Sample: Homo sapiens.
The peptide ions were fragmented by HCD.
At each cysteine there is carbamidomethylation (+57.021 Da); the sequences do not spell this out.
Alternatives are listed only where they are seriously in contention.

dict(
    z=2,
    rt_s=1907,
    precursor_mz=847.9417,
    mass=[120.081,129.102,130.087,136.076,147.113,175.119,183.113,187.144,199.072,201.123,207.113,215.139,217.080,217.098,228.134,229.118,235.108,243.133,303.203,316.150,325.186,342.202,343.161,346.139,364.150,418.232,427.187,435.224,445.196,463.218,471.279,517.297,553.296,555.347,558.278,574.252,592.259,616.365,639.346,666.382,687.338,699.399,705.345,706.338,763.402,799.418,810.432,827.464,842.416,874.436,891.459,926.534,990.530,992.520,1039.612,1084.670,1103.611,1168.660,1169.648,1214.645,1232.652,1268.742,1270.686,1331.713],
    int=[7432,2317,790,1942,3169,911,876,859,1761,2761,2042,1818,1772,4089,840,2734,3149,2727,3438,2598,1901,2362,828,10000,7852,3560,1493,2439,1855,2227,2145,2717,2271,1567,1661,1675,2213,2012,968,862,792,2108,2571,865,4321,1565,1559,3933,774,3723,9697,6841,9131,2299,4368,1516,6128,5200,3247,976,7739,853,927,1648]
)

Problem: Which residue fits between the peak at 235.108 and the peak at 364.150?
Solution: The gap is 129.042, which matches glutamate (E), residue mass 129.043.

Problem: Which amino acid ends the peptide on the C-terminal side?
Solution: K = lysine.

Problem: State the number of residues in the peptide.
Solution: Its length is 15 residues.

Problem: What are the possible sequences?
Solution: FSEVELVQM(+15.99)VVDGVK
Estimated probability: 0.99

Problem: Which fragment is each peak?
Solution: 120.08 Imm-F, 129.10 y1-H2O, 130.09 y1-NH3, 147.11 y1, 199.07 internal SE-H2O, 201.12 internal EV-CO, 207.11 a2, 215.14 internal EL-CO, 217.08 internal SE, 217.10 b2-H2O, 228.13 internal VQ, 229.12 internal EV, 235.11 b2, 243.13 internal EL, 303.20 y3, 316.15 internal SEV, 342.20 internal VEL, 346.14 b3-H2O, 364.15 b3, 418.23 y4, 435.22 a4, 463.22 b4, 517.30 y5, 574.25 b5-H2O, 592.26 b5, 616.37 y6, 687.34 b6-H2O, 699.40 y7-CH4SO, 705.35 b6, 763.40 y7, 827.46 y8-CH4SO, 874.44 y8-NH3, 891.46 y8, 926.53 y9-CH4SO, 990.53 y9, 1039.61 y10-CH4SO, 1103.61 y10, 1168.66 y11-CH4SO, 1214.65 y11-H2O, 1232.65 y11, 1331.71 y12

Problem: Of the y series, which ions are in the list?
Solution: y1, y3, y4, y5, y6, y7, y8, y9, y10, y11 and y12.

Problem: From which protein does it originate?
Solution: Creatine kinase B-type (CKB, P12277), residues 344 to 358.

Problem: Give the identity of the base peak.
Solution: The ion b3-H2O gives the peak at m/z 346.139; it corresponds to the first 3 residues (FSE), charge 1+ after loss of water.